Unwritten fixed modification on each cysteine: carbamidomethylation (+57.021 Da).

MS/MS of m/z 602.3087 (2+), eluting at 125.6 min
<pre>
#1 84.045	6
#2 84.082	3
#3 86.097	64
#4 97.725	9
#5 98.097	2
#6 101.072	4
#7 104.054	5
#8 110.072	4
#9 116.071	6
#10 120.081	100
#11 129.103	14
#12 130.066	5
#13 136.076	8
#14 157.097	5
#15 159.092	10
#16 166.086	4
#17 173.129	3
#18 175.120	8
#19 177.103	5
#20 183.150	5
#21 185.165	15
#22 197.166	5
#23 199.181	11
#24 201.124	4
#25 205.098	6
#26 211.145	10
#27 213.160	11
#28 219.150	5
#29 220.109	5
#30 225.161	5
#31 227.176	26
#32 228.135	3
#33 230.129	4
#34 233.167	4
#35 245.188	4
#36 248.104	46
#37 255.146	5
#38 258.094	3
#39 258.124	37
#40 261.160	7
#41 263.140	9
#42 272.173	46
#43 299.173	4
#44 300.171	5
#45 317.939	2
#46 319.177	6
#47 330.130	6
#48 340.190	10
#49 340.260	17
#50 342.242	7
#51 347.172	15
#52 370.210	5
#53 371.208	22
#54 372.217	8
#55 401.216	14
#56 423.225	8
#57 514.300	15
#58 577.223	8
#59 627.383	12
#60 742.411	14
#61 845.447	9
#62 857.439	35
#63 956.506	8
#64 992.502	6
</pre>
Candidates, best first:
* [+43.0058]-GFVDDIIEPR [probable, 85%]
Formula: C53H82N14O18
Calculated mass: 1202.5932 Da
Share of listed intensity explained: 59%
Cleavages seen: 8 of 9
Source protein: Propionyl-CoA carboxylase beta chain, mitochondrial (NEMVEDRAFT_v1g188859, A7SED5)
Residues: 508-517
Precursor neutral mass: 1202.603 Da
Order taken from the database: G1-F2
Fragment matches:
m/z 175.12: y1
m/z 272.17: y2
m/z 401.22: y3
m/z 514.30: y4
m/z 627.38: y5
m/z 742.41: y6
m/z 857.44: y7
m/z 956.51: y8
m/z 248.10: b2
m/z 347.17: b3
m/z 577.22: b5
m/z 255.15: y2-NH3
m/z 220.11: a2
m/z 319.18: a3
m/z 199.18: internal II-CO
m/z 227.18: internal II
m/z 330.13: internal VDD
m/z 340.19: internal IEP
m/z 84.05: immonium E-H2O
m/z 86.10: immonium L/I
m/z 120.08: immonium F

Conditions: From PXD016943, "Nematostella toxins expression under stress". The specimen is from Nematostella vectensis. The sample: material: whole polyps (3 females pooled); strain: North Carolina population; treatment: control (20 °C, normal conditions). The enzyme used for digestion was trypsin. The spectra come from Q Exactive, and fragmentation was by HCD.